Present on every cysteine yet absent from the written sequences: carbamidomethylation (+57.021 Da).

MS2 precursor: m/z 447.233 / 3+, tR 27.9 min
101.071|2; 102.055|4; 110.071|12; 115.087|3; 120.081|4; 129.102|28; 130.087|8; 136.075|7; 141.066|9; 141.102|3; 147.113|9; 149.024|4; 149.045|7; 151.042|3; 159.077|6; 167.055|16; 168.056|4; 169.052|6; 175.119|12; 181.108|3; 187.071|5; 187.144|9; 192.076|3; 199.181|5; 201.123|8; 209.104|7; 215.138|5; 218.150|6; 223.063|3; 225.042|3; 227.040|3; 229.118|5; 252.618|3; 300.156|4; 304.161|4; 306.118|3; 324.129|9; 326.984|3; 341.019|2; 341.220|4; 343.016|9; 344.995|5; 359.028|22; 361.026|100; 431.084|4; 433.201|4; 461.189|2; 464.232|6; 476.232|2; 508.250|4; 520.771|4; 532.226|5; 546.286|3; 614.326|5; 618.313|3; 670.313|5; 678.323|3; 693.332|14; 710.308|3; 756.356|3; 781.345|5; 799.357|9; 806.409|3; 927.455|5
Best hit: ADLLKEGHEEAK - 0.99
Mods: none
Chemical formula: C57H94N16O21
Calculated monoisotopic mass: 1338.6779 Da
Bonds covered: 8 of 11
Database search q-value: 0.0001
From protein: Amphiphysin (Amph, A0A668KM31)
Residues: 529-540
Species: Mus musculus
Explained peaks:
immonium E: 102.055
immonium H: 110.071
y1-H2O: 129.102
y1-NH3: 130.087
y1: 147.113
a2: 159.077
b2: 187.071
y2-NH3: 201.123
y2: 218.150
b3: 300.156
int(EGH-H2O): 306.118
int(EGH): 324.129
y8²⁺: 464.232
y4: 476.232
y9²⁺: 520.771
y6: 670.313
y7-H2O: 781.345
y7: 799.357
y8: 927.455

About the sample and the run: The study covers Bos taurus and Mus musculus. Experimental condition: material: retina serial section; section number: 6. Protein digestion was performed with trypsin. These are HCD spectra acquired on Q Exactive HF.